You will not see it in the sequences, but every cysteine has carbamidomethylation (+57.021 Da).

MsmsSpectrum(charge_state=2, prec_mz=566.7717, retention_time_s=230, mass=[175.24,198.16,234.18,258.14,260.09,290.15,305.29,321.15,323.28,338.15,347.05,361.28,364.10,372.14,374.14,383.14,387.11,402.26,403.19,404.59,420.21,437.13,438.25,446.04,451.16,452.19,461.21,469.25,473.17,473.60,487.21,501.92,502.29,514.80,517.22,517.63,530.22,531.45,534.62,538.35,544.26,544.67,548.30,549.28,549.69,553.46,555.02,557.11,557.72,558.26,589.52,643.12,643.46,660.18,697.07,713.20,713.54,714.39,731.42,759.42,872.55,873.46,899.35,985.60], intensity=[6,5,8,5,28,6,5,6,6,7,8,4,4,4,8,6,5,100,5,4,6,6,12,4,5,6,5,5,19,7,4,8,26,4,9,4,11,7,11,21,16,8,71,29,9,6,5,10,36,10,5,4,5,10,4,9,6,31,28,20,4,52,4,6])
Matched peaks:
ion	m/z
y4	402.26
y9	873.46
precursor-H2O++	557.72
b7-NH3	714.39
b7	731.42
b2	260.09
y8	759.42
y5	473.17
y6	544.26
b6	660.18
y10++	517.22
y2	234.18
b3	374.14
b4	461.21
y4 13C	403.19
y3	305.29
b9	899.35
Ranking:
1) VCNSQAAPASK, very strong
PTMs: only the fixed ones; Formula: C45H77N15O17S; Matched intensity: 48%; Backbone bonds with an ion: 9 of 10; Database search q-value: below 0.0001; Residues whose order the peaks leave open: S10-K11

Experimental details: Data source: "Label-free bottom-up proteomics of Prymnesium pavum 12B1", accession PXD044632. Species sampled: Prymnesium parvum. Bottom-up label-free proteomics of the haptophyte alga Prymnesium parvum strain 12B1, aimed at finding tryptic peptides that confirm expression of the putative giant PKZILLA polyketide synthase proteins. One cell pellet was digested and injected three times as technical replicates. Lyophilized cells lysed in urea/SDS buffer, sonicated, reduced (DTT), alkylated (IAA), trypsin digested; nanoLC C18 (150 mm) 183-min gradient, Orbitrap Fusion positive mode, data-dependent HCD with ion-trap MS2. Experimental condition: strain: 12B1; material: lyophilized cell pellet; extract: tryptic peptides (urea/SDS lysate). The protease used was trypsin. For these measurements the instrument was Orbitrap Fusion and fragmentation was done by CID. The fragment scans are low resolution (about ±0.5 m/z).